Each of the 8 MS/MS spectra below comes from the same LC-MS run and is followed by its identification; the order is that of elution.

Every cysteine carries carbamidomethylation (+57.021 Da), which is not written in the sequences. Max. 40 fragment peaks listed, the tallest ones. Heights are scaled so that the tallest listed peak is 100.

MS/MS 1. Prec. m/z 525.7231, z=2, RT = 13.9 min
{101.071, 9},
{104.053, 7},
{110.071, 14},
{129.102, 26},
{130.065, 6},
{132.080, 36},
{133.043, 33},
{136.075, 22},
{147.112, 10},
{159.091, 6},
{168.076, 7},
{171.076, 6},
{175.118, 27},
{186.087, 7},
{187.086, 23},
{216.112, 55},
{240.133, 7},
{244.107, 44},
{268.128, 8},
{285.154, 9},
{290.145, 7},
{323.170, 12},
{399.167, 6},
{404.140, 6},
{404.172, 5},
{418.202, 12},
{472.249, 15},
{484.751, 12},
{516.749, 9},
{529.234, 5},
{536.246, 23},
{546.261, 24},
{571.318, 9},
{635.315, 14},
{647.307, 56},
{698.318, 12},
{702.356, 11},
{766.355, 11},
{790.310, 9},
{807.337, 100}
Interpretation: GWCTQQDR
Probability correct: 99%
Close rivals: none in contention
Ion assignments: 175.118: y1, 290.145: y2, 418.202: y3, 546.261: y4, 647.307: y5, 807.337: y6, 404.172: y6++, 244.107: b2, 404.140: b3, 529.234: y4-NH3, 790.310: y6-NH3, 216.112: a2, 101.071: Q immonium, 133.043: C(cam) immonium, 159.091: W immonium

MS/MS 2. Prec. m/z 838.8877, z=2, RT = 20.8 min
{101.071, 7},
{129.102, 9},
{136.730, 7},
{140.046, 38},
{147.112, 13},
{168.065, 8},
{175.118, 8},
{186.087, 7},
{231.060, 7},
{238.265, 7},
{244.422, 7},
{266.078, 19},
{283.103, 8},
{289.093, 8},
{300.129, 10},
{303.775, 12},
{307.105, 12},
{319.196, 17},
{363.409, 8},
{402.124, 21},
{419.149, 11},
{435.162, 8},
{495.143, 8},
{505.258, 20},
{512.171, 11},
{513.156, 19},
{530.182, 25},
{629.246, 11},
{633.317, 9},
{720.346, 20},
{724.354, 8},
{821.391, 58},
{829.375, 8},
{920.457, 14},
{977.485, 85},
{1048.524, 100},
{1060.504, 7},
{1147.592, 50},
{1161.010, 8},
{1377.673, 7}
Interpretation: DDNGQVAGVTSQGETAK
Probability correct: 99%
Close rivals: none in contention
Ion assignments: 147.112: y1, 319.196: y3, 505.258: y5, 633.317: y6, 720.346: y7, 821.391: y8, 920.457: y9, 977.485: y10, 1048.524: y11, 1147.592: y12, 231.060: b2, 402.124: b4, 530.182: b5, 629.246: b6, 129.102: y1-H2O, 512.171: b5-H2O, 513.156: b5-NH3, 186.087: GQ internal, 300.129: NGQ internal, 101.071: Q immonium

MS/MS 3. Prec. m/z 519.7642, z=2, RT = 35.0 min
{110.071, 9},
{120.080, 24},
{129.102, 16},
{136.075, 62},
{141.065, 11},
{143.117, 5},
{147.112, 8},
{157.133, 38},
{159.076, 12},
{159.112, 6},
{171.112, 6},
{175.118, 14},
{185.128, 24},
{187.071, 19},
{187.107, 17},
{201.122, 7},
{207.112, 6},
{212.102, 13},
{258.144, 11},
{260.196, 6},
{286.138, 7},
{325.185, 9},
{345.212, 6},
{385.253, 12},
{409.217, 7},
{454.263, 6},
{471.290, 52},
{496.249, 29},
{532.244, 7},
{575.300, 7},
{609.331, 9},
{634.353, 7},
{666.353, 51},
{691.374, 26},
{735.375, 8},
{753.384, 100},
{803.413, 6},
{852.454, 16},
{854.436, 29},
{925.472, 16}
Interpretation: ADVSGLSFSR
Probability correct: 99%
Close rivals: none in contention
Ion assignments: 175.118: y1, 409.217: y3, 496.249: y4, 609.331: y5, 666.353: y6, 753.384: y7, 852.454: y8, 187.071: b2, 286.138: b3, 735.375: y7-H2O, 159.076: a2, 258.144: a3, 143.117: GL-CO internal, 159.112: VS-CO internal, 171.112: GL internal, 187.107: VS internal, 201.122: LS internal, 120.080: F immonium

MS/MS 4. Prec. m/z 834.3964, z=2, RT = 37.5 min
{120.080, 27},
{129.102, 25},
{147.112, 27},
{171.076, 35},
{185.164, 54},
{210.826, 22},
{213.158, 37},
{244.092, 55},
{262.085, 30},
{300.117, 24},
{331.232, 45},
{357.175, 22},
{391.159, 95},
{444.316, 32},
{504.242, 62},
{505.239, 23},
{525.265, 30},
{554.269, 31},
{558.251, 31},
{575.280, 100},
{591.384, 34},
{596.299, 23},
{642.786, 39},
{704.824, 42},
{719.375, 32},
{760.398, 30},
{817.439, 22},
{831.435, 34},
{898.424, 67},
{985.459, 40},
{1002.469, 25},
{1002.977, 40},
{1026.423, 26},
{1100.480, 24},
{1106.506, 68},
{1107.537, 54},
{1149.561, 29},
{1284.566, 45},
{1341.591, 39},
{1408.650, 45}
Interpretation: IVNGPSDSPFEGGTYK
Probability correct: 99%
Close rivals: none in contention
Ion assignments: 147.112: y1, 525.265: y5, 898.424: y8, 985.459: y9, 1100.480: y10, 1284.566: y12, 642.786: y12++, 1341.591: y13, 213.158: b2, 129.102: y1-H2O, 185.164: a2, 244.092: EGG internal, 300.117: PSD internal, 391.159: FEGG internal, 120.080: F immonium

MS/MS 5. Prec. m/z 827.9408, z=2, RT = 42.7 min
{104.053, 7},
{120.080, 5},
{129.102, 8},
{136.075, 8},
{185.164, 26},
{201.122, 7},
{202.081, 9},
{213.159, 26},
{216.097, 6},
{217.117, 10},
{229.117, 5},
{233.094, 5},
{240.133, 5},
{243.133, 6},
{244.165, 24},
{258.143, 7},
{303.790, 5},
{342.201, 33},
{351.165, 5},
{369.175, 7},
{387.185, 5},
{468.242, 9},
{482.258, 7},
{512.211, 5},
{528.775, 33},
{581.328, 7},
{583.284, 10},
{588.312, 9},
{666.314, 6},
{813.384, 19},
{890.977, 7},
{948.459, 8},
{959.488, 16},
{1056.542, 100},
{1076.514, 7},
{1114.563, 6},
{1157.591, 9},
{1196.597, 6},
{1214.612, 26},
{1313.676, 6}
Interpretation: VIEVGTPPTGNQAFPK
Probability correct: 90%
Close rivals: none in contention
Ion assignments: 244.165: y2, 959.488: y9, 1056.542: y10, 528.775: y10++, 1157.591: y11, 1214.612: y12, 1313.676: y13, 213.159: b2, 342.201: b3, 129.102: y1-H2O, 1196.597: y12-H2O, 581.328: b6-H2O, 185.164: a2, 201.122: EV-CO internal, 229.117: EV internal, 240.133: VGT-H2O internal, 243.133: IE internal, 258.143: VGT internal, 387.185: EVGT internal, 120.080: F immonium

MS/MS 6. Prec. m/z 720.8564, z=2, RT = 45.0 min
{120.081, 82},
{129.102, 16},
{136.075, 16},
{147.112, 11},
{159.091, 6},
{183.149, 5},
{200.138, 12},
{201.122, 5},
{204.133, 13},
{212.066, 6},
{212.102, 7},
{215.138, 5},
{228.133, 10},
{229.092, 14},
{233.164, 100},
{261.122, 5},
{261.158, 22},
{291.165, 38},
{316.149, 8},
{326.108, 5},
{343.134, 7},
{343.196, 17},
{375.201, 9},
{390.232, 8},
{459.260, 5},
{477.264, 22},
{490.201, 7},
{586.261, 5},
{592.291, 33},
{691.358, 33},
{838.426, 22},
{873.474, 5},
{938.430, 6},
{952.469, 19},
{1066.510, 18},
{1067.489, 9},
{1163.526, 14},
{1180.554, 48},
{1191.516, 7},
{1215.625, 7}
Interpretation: FINNNFVDSVSGK
Probability correct: 99%
Close rivals: none in contention
Ion assignments: 147.112: y1, 204.133: y2, 291.165: y3, 390.232: y4, 477.264: y5, 592.291: y6, 691.358: y7, 838.426: y8, 952.469: y9, 1066.510: y10, 1180.554: y11, 261.158: b2, 375.201: b3, 129.102: y1-H2O, 1163.526: y11-NH3, 586.261: b5-NH3, 233.164: a2, 200.138: IN-CO internal, 228.133: IN internal, 229.092: NN internal, 343.134: NNN internal, 490.201: NNNF internal, 120.081: F immonium

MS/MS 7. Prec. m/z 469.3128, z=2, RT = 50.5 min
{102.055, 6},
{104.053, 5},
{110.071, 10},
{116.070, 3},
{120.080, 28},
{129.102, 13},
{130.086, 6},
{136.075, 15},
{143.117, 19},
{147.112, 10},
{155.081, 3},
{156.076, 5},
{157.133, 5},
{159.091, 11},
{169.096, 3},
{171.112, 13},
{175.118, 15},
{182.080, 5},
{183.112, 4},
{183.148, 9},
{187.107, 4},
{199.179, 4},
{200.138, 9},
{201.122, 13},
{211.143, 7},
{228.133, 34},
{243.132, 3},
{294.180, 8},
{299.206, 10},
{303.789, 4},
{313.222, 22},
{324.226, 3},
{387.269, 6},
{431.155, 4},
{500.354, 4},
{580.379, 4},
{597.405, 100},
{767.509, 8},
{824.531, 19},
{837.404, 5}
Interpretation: LGGIPIIVR
Probability correct: 99%
Close rivals: none in contention
Ion assignments: 175.118: y1, 387.269: y3, 500.354: y4, 597.405: y5, 299.206: y5++, 767.509: y7, 824.531: y8, 171.112: b2, 228.133: b3, 580.379: y5-NH3, 143.117: a2, 200.138: a3, 183.148: IP-CO internal, 211.143: IP internal, 324.226: IPI internal

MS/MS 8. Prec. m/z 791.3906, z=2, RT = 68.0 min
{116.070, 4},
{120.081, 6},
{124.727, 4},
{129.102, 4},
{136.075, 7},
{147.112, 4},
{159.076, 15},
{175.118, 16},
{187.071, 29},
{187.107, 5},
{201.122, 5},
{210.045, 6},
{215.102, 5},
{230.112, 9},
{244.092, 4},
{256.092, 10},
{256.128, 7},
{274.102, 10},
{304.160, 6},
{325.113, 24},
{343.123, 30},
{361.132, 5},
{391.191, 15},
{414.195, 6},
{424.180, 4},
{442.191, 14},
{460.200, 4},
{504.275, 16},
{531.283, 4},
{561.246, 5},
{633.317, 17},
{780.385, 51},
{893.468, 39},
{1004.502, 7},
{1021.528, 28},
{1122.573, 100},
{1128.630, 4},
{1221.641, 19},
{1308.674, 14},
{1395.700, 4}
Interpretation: DASSVTQLFELSER
Probability correct: 99%
Close rivals: none in contention
Ion assignments: 175.118: y1, 304.160: y2, 391.191: y3, 504.275: y4, 633.317: y5, 780.385: y6, 893.468: y7, 1021.528: y8, 1122.573: y9, 1221.641: y10, 1308.674: y11, 1395.700: y12, 187.071: b2, 274.102: b3, 361.132: b4, 460.200: b5, 561.246: b6, 1004.502: y8-NH3, 256.092: b3-H2O, 343.123: b4-H2O, 442.191: b5-H2O, 159.076: a2, 187.107: SV internal, 201.122: VT internal, 230.112: TQ internal, 120.081: F immonium

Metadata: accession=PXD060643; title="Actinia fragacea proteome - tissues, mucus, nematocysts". The sample was prepared from Actinia fragacea. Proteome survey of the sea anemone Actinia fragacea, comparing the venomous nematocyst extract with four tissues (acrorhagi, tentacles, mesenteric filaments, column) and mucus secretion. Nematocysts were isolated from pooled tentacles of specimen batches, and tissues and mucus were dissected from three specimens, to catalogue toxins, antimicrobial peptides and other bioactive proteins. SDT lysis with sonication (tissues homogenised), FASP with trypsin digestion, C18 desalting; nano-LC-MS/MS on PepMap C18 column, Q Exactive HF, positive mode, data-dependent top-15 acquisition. Experimental condition: extract: SDT buffer protein extract, trypsin digest. Digestion was done with trypsin. These are HCD spectra acquired on Q Exactive HF.